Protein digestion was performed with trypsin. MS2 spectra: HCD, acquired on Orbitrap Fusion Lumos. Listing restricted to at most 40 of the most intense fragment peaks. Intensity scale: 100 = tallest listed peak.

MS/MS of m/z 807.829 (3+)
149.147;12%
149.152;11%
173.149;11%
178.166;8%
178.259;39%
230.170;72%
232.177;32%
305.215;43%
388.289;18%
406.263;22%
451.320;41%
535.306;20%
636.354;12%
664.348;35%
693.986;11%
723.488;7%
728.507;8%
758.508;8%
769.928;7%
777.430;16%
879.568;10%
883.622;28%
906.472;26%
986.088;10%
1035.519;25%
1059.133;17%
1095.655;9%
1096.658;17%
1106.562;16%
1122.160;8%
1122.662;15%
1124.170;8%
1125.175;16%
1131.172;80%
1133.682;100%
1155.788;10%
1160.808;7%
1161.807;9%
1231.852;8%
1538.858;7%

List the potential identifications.
* (tmtpro)-TEELEEAK(tmtpro)K(tmtpro)K(tmtpro) (confidence 99%)

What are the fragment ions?
tag ion (305.215); b1 (406.263); y1 (451.320); b2 (535.306); a3 (636.354); b3 (664.348); y4^2+ (693.986); y5^2+ (758.508); b8^2+ (769.928); b4 (777.430); y7^2+ (879.568); y2 (883.622); b5 (906.472); b9^2+ (986.088); b6 (1035.519); b7 (1106.562); b8 (1538.858)